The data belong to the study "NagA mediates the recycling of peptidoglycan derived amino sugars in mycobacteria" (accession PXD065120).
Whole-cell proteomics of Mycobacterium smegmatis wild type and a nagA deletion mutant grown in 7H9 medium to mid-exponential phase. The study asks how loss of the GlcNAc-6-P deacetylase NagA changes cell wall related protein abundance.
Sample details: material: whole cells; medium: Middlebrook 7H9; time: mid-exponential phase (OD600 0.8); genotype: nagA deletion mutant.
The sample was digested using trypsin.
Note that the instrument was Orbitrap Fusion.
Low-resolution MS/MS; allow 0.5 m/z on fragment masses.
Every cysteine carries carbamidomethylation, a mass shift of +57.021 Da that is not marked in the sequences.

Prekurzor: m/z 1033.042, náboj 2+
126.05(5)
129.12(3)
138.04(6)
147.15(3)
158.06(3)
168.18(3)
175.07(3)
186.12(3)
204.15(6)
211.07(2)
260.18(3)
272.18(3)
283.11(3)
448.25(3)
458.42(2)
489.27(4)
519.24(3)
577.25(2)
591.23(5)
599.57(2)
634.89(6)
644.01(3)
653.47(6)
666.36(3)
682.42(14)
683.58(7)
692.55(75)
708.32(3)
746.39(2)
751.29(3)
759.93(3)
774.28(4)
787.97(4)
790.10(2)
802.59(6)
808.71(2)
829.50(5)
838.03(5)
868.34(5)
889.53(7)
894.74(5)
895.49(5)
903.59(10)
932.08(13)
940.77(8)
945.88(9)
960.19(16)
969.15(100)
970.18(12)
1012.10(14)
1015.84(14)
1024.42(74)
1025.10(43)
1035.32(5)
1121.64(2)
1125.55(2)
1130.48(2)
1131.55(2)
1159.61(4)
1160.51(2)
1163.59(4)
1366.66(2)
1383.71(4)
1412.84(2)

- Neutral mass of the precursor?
  Take the m/z, subtract 1.00728, multiply what remains by 2, and you get 2064.069 Da.

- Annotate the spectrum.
  147.15 → y(1)
260.18 → y(2)
448.25 → y(4)
519.24 → y(5)
682.42 → y(6)
868.34 → y(8)
1159.61 → y(11)
1412.84 → y(13)
940.77 → y(17)++
186.12 → b(2)
283.11 → b(3)
653.47 → b(6)
1383.71 → b(13)
692.55 → b(13)++
903.59 → b(17)++
960.19 → b(18)++
129.12 → y(1)-H2O
168.18 → b(2)-H2O
889.53 → b(8)-NH3
1366.66 → b(13)-NH3
158.06 → a(2)
1024.42 → precursor-H2O++
683.58 → y(6) 13C
1160.51 → y(11) 13C

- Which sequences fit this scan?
    NAPLTRPRPGHADYAGMLK - 0.99

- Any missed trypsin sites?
  No missed sites.

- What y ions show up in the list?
  y1, y2, y4, y5, y6, y8, y11, y13 and y17.

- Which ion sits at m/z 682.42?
  m/z 682.42 is assigned as y(6), that is, the last 6 residues (YAGMLK), charge 1+.

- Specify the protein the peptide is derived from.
  Chorismate synthase (aroC, A0QWQ9), residues 104 to 122.